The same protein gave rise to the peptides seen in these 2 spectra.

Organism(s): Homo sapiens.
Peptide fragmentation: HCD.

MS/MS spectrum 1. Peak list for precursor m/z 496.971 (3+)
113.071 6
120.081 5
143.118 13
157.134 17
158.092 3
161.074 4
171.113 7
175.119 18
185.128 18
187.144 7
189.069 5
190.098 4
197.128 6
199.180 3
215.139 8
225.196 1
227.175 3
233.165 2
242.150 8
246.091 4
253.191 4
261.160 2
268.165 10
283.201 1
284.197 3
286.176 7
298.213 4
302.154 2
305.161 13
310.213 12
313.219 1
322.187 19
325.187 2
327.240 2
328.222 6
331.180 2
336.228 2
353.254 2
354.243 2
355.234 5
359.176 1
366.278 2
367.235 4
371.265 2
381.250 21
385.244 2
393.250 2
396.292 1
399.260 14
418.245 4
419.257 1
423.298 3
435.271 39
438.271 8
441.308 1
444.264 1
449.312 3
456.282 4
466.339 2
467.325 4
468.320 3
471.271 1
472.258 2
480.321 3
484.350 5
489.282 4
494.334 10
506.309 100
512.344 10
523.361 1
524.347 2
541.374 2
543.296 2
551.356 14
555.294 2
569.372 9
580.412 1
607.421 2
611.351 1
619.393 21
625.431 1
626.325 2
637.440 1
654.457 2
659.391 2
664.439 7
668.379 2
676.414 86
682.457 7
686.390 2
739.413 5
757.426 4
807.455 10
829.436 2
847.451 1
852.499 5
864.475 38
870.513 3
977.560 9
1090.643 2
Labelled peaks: 175.12 -> y1 +R; 322.19 -> y2 +F; 435.27 -> y3 +L; 506.31 -> y4 +A; 619.39 -> y5 +L; 676.41 -> y6 +G; 807.46 -> y7 +M; 864.48 -> y8 +G; 977.56 -> y9 +L; 489.28 -> y9^2; 1090.64 -> y10 +L; 185.13 -> b2 +IA; 298.21 -> b3 +L; 399.26 -> b4 +T; 512.34 -> b5 +L; 625.43 -> b6 +L; 870.51 -> b9 +GMG; 158.09 -> y1-NH3; 305.16 -> y2-NH3; 418.25 -> y3-NH3; 659.39 -> y6-NH3; 847.45 -> y8-NH3; 381.25 -> b4-H2O; 494.33 -> b5-H2O; 607.42 -> b6-H2O; 664.44 -> b7-H2O; 852.50 -> b9-H2O; 157.13 -> a2; 371.27 -> a4; 484.35 -> a5; 143.12 -> int. LG-CO; 161.07 -> int. GM-CO; 171.11 -> int. LG; 187.14 -> int. LT-CO; 189.07 -> int. GM; 197.13 -> int. LT-H2O; 199.18 -> int. LL-CO; 215.14 -> int. LT; 227.18 -> int. LL; 233.17 -> int. LF-CO; 242.15 -> int. GLA; 246.09 -> int. GMG; 261.16 -> int. LF; 268.17 -> int. ALT-H2O; 284.20 -> int. LLG; 286.18 -> int. ALT; 302.15 -> int. LGM; 310.21 -> int. LTL-H2O; 328.22 -> int. LTL; 355.23 -> int. GLAL; 359.18 -> int. LGMG; 385.24 -> int. TLLG; 441.31 -> int. LTLL; 120.08 -> imm. F
ID: IALTLLGMGLALFR
Certainty: confident, 99%

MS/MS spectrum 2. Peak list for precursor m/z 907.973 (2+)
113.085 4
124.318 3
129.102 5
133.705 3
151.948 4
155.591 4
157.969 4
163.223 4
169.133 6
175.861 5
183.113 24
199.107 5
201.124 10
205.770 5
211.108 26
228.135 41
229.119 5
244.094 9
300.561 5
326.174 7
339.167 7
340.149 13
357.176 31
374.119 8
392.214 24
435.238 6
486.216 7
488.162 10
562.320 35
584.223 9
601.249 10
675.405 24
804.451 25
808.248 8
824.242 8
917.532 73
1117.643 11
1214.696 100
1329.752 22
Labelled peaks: 392.21 -> y4; 562.32 -> y6 +GI; 675.41 -> y7 +L; 804.45 -> y8 +E; 917.53 -> y9 +L; 1117.64 -> y11 +TV; 1214.70 -> y12 +P; 1329.75 -> y13 +D; 228.14 -> b2 +LN; 357.18 -> b3 +E; 486.22 -> b4 +E; 601.25 -> b5 +D; 129.10 -> y1-H2O; 211.11 -> b2-NH3; 339.17 -> b3-H2O; 340.15 -> b3-NH3; 584.22 -> b5-NH3; 183.11 -> int. TV-H2O; 199.11 -> int. PT; 201.12 -> int. TV; 244.09 -> int. NE; 374.12 -> int. EED; 488.16 -> int. NEED
ID: LNEEDPTVLELGITGSK
Certainty: confident, 99%

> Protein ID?
Serum paraoxonase/arylesterase 1 (PON1, P27169).

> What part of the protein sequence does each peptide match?
IALTLLGMGLALFR (5-18), LNEEDPTVLELGITGSK (90-106).

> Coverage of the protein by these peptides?
31 of the 355 residues, or 9%.